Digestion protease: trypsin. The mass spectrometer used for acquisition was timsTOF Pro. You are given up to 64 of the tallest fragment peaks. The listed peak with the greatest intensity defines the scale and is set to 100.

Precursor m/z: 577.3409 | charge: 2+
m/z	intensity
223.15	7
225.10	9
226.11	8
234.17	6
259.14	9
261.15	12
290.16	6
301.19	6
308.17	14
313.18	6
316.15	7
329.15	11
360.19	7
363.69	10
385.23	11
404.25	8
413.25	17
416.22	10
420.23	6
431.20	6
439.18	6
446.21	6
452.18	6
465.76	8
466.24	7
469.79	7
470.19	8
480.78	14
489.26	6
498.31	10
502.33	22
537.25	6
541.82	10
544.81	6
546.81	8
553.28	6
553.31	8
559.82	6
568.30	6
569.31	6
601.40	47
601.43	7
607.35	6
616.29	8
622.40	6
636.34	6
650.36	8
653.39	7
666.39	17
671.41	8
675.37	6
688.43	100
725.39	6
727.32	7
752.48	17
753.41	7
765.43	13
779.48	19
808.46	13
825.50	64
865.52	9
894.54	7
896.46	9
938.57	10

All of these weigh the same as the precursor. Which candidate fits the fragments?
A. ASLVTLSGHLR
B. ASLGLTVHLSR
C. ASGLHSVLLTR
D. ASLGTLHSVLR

C, that is, ASGLHSVLLTR.

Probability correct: 0.99
Peak assignments: [(502.33, "y4"), (601.40, "y5"), (688.43, "y6"), (825.50, "y7"), (413.25, "y7^2"), (938.57, "y8"), (469.79, "y8^2"), (498.31, "y9^2"), (541.82, "y10^2"), (466.24, "b5"), (553.28, "b6"), (765.43, "b8"), (259.14, "y2-NH3"), (671.41, "y6-NH3"), (808.46, "y7-NH3"), (404.25, "y7-H2O^2"), (308.17, "internal GLH")]